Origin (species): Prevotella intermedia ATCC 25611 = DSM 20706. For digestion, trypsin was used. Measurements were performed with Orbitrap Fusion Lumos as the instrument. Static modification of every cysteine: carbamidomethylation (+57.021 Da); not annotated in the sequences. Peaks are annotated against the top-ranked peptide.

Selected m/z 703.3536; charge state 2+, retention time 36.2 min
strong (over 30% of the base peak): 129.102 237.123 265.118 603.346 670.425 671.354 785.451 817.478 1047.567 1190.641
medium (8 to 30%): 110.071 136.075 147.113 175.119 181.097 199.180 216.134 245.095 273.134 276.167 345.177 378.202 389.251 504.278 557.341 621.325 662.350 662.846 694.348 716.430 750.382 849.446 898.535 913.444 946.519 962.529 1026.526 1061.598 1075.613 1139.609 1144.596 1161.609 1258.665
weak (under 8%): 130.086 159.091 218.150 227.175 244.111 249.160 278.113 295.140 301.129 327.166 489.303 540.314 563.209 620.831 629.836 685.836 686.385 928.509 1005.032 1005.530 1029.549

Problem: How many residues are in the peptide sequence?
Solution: Peptide length = 12 residues.

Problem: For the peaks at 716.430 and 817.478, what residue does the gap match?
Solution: The interval measures 101.048 and matches threonine (T), residue mass 101.048.

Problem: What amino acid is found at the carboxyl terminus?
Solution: Arginine [R].

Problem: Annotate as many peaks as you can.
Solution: y1+ (175.119); y2+ (276.167); y3+ (389.251); y4+ (504.278); y5+ (603.346); y6+ (716.430); y7+ (817.478); y8+ (946.519); y9+ (1047.567); y10+ (1161.609); y11+ (1258.665); y11++ (629.836); b2+ (245.095); y8-H2O+ (928.509); y9-H2O+ (1029.549); y11-H2O++ (620.831); y11-NH3++ (621.325); b2-CH4SO+ (181.097); b3-CH4SO+ (295.140); precursor-CH4SO++ (671.354); precursor-H2O++ (694.348)

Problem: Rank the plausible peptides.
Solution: M(ox)PNTETLVDITR - 0.99
Further peaks fit a co-eluting peptide: TYILYM(ox)NGTLAK (2+), giving y1+ (147.113); y2+ (218.150); b2+ (265.118); b3+ (378.202); y5+ (489.303); y7+ (750.382); y8+ (913.444); y9+ (1026.526); y10+ (1139.609)